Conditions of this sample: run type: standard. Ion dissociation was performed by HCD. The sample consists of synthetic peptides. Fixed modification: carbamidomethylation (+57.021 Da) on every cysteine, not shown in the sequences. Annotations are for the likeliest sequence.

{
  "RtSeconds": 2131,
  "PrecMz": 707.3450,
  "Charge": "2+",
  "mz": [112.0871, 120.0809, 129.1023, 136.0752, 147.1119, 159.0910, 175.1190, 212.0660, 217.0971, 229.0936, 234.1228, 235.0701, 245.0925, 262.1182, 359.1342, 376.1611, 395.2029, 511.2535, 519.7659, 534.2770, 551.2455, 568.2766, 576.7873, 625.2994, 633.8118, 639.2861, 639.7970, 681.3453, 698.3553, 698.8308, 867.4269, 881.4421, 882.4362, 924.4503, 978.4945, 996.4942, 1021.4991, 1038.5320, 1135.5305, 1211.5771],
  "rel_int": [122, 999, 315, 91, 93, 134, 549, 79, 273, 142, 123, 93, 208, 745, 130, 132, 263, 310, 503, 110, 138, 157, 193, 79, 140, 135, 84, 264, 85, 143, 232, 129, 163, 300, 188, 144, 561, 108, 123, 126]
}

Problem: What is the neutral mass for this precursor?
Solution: The expression (m/z − 1.00728) × 2 evaluates to 1412.675 Da.

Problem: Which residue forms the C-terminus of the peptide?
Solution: That is arginine (R).

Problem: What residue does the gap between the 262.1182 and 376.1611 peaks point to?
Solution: Measured gap 114.0429 versus residue mass 114.0429: a match to asparagine (N).

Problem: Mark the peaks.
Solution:
  175.1190 y1
  395.2029 y3
  1038.5320 y8
  519.7659 y8^2
  576.7873 y9^2
  633.8118 y10^2
  262.1182 b2
  376.1611 b3
  534.2770 y4-17
  681.3453 y5-17
  867.4269 y6-17
  924.4503 y7-17
  1021.4991 y8-17
  511.2535 y8-17^2
  568.2766 y9-17^2
  625.2994 y10-17^2
  245.0925 b2-17
  359.1342 b3-17
  234.1228 a2
  698.8308 prec-17^2
  229.0936 int(NN)
  112.0871 immonium R-17
  120.0809 immonium F
  136.0752 immonium Y
  159.0910 immonium W

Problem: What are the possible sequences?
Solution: FNNPGWFRGYR (prob. 0.99)

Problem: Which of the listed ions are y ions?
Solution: y1, y3, y8, y9 and y10.

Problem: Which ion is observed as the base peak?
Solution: The peak at m/z 120.0809 is the ion immonium F, which here means the immonium ion of phenylalanine.

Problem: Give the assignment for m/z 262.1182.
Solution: At m/z 262.1182: b2, corresponding to the first 2 residues (FN), charge 1+.

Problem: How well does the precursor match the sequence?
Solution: Theoretical m/z = 707.3442, thus error = +1.2 ppm.